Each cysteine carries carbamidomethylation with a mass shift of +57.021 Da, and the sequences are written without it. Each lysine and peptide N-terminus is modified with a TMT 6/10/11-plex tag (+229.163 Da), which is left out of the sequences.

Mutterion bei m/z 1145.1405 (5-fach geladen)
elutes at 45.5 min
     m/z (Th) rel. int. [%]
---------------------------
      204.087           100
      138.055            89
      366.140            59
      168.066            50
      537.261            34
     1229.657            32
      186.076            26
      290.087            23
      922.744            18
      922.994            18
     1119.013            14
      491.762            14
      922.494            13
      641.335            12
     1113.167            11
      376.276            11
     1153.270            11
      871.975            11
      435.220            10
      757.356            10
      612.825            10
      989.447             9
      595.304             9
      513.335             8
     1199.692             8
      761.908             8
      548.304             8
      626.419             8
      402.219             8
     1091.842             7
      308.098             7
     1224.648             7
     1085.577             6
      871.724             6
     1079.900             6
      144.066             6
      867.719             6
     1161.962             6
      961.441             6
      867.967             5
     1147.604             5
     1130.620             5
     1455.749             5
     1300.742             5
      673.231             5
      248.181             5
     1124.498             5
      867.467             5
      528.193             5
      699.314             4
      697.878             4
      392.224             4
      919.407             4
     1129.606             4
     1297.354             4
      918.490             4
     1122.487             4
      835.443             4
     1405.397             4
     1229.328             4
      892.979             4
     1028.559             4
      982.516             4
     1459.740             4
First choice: GDTHTQILEGLQFNLTQTSEADIHK with an N-glycan of about 2467 Da, composition not settled, 90%
Peaks accounted for:
* 138.06 = ox HexNAc fragment
* 144.07 = ox HexNAc fragment
* 168.07 = ox HexNAc-2H2O
* 186.08 = ox HexNAc-H2O
* 204.09 = ox HexNAc
* 366.14 = ox HexHexNAc
* 376.28 = y1+
* 402.22 = b2+
* 435.22 = b6++
* 491.76 = b7++
* 513.34 = y2+
* 528.19 = ox Hex2HexNAc
* 548.30 = b8++
* 612.83 = b9++
* 626.42 = y3+
* 641.34 = b10++
* 697.88 = b11++
* 761.91 = b12++
* 835.44 = b13++
* 982.52 = b7+
* 1028.56 = y7+
* 1085.58 = Y0+++
* 1129.61 = y8+
* 1153.27 = Y1+++
* 1224.65 = b9+

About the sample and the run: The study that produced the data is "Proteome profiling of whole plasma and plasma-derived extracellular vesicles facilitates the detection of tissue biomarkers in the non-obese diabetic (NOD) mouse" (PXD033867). Sample from Mus musculus. The sample: strain: NOD; fraction: HiRIEF fraction 02. Protease: trypsin. Spectra were acquired by HCD fragmentation; the instrument was Q Exactive HF.